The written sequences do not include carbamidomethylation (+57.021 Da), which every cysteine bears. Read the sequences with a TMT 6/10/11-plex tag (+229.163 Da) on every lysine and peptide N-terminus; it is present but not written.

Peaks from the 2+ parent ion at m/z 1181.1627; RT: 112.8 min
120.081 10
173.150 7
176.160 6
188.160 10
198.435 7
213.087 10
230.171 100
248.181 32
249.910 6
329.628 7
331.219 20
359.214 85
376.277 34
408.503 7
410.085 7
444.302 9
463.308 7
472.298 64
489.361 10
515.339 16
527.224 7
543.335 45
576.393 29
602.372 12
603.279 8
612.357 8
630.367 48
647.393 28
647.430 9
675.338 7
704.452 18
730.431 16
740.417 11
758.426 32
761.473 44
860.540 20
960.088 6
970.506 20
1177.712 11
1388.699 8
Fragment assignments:
- immonium F, 120.081
- int(PD), 213.087
- whole tag, 230.171
- a1, 331.219
- b1, 359.214
- y1, 376.277
- a2, 444.302
- b2, 472.298
- y2, 489.361
- a3, 515.339
- b3, 543.335
- y3, 576.393
- a4, 602.372
- b4-H2O, 612.357
- b4, 630.367
- y4, 647.430
- y5, 704.452
- a5, 730.431
- b5-H2O, 740.417
- b5, 758.426
- y6, 761.473
- y7, 860.540
- b7, 970.506
- y10, 1177.712
- b11, 1388.699
Top candidate: ELASQPDVDGFLVGGASLK
Confidence in the match: very strong
Modifications: only the fixed ones
Elemental formula: C100[13C]8H175N23[15N]2O33
Calculated mass: 2360.2993 Da
Bonds covered: 15 of 18
From protein: Triosephosphate isomerase (Tpi1, P17751)
Position in protein: 220-238

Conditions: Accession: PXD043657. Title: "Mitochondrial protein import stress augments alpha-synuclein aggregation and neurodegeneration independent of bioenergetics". The sample was taken from Mus musculus. Recorded for this sample: material: spinal cord, Triton X-100 insoluble fraction; extract: 0.5% Triton X-100 insoluble fraction. Proteins were subjected to digestion with trypsin. The spectra were recorded on Orbitrap Fusion Lumos.